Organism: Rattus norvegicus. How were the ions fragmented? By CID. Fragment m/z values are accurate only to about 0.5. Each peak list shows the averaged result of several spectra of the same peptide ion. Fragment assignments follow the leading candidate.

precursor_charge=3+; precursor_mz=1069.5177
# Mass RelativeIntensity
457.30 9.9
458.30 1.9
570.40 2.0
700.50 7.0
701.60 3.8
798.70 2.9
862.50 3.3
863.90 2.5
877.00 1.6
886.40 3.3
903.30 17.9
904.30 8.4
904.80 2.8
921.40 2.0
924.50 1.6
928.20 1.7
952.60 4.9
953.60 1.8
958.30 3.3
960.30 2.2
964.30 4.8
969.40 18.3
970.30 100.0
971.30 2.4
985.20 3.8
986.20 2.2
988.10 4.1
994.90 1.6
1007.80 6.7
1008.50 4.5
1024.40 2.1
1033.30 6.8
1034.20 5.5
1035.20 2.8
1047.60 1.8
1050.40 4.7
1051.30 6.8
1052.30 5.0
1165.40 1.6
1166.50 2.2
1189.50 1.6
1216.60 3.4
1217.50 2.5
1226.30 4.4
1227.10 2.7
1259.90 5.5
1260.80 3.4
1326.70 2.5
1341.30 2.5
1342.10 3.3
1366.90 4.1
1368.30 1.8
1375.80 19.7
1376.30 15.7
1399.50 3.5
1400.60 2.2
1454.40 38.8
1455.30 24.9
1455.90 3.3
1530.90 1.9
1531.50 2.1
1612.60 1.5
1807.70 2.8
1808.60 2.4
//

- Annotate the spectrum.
  457.30 -> y4; 458.30 -> y4 isotope; 700.50 -> y12^2+; 798.70 -> y14^2+; 862.50 -> y15^2+; 970.30 -> y25^3+; 985.20 -> y17^2+; 1024.40 -> b9; 1259.90 -> y22^2+; 1341.30 -> y23^2+; 1375.80 -> b24^2+; 1399.50 -> y12; 1400.60 -> y12 isotope; 1454.40 -> y25^2+; 1807.70 -> b16; 1808.60 -> b16 isotope

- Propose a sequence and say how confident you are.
  - DALPEYSTFDVNMKPVPLESC[Carbamidomethyl]QEVPVNK (99%)

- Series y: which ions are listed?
  y4, y12, y14, y15, y17, y22, y23 and y25.

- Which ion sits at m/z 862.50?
  The ion at m/z 862.50 is y15^2+, corresponding to the last 15 residues (KPVPLESCQEVPVNK), charge 2+.

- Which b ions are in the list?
  b9, b16 and b24.

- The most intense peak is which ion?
  m/z 970.30 represents y25^3+, namely the last 25 residues (PEYSTFDVNMKPVPLESCQEVPVNK), charge 3+.